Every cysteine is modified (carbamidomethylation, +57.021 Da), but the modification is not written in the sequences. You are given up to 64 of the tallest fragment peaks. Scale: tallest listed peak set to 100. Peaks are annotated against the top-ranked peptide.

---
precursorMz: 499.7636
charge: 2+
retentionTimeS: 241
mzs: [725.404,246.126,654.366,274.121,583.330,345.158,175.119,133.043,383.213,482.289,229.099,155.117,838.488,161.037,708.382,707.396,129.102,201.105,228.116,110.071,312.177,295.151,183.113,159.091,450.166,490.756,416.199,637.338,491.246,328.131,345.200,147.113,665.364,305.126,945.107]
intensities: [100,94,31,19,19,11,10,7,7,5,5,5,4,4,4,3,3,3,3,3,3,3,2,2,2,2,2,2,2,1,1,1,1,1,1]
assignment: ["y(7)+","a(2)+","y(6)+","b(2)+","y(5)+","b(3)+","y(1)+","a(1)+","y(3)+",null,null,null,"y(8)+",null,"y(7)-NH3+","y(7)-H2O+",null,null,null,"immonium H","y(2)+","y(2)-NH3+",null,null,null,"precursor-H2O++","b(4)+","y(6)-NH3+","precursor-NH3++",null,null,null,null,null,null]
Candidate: CIAATVAHR, probability 99%
Molecular formula: C41H71N15O12S
Theoretical neutral mass: 997.5127 Da
Mass error: -0.1 ppm
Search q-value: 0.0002

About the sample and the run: The peptides come from proteins digested with trypsin. The mass spectrometer used for acquisition was Orbitrap Fusion Lumos.